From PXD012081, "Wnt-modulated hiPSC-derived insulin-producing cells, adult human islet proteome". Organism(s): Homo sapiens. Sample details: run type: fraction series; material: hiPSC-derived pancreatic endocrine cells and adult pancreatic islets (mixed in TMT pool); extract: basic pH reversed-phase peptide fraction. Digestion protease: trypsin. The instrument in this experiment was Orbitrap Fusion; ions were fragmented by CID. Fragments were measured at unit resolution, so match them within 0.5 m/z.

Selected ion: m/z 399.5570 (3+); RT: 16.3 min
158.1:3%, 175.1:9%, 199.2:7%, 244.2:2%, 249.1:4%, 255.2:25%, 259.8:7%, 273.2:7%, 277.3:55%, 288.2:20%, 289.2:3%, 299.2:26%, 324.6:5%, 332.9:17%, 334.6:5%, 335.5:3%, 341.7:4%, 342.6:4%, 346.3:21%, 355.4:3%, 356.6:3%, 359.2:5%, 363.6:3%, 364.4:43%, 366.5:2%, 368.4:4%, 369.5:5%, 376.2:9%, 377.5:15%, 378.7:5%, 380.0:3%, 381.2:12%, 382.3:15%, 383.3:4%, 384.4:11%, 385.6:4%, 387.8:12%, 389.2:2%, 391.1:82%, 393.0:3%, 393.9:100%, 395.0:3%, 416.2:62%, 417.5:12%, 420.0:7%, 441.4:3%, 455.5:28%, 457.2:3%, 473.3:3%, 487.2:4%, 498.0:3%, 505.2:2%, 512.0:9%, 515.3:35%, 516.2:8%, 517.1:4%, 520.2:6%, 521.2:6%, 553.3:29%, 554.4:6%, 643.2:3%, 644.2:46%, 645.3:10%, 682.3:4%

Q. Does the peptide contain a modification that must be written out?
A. Yes; a TMT 6/10/11-plex tag on the N-terminus.

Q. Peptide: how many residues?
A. 8 residues.

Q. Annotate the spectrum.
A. 175.1 [y1], 277.3 [y4 2+], 288.2 [y2], 341.7 [y5 2+], 359.2 [b1], 382.3 [b5-H2O 2+ or y6-H2O 2+], 391.1 [y6 2+ or b5 2+], 393.9 [p-H2O 3+], 416.2 [y3 or b2], 455.5 [b6 2+], 512.0 [b7 2+], 515.3 [b3], 516.2 [b3 isotope], 553.3 [y4], 554.4 [y4 isotope], 644.2 [b4], 645.3 [b4 isotope], 682.3 [y5]

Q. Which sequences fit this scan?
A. [TMT6plex]-EGVEHQLR
Match confidence: 0.98